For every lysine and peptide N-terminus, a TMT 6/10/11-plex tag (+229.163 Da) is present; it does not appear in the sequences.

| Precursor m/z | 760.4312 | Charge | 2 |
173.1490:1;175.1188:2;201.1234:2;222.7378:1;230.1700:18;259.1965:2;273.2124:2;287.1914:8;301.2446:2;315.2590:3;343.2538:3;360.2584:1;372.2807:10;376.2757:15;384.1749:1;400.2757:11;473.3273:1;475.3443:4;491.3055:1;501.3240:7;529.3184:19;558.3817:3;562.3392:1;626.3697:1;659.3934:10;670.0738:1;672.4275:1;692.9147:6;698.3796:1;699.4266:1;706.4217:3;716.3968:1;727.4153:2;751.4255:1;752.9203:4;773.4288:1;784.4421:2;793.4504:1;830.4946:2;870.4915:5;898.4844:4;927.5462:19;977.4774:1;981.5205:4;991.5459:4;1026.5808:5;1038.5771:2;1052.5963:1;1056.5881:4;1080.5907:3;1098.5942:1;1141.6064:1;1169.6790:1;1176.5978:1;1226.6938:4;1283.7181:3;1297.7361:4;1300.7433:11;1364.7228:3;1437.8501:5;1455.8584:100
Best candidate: GIEPTGNM(ox)VK 0.99
Modifications: oxidation on M8 | Formula: C60[13C]8H116N14[15N]2O20S | Calculated mass: 1518.8482 Da | Share of listed intensity explained: 44% | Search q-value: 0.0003 | Measured neutral mass: 1518.848 Da | Residues whose order the peaks leave open: none
Fragment ions:
| m/z | ion |
|---|---|
| 376.2757 | y1 |
| 475.3443 | y2 |
| 793.4504 | y5 |
| 991.5459 | y7 |
| 287.1914 | b1 |
| 400.2757 | b2 |
| 529.3184 | b3 |
| 626.3697 | b4 |
| 727.4153 | b5 |
| 784.4421 | b6 |
| 898.4844 | b7 |
| 558.3817 | y3-CH4SO |
| 672.4275 | y4-CH4SO |
| 830.4946 | y6-CH4SO |
| 927.5462 | y7-CH4SO |
| 1056.5881 | y8-CH4SO |
| 1169.6790 | y9-CH4SO |
| 981.5205 | b8-CH4SO |
| 1080.5907 | b9-CH4SO |
| 259.1965 | a1 |
| 372.2807 | a2 |
| 501.3240 | a3 |
| 699.4266 | a5 |
| 870.4915 | a7 |
| 751.4255 | precursor-H2O++ |
| 230.1700 | whole tag |

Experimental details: Taxon: Canis lupus familiaris. Experimental condition: strain: MDCK-II. The proteins were cleaved with trypsin. Measured on Orbitrap Fusion Lumos.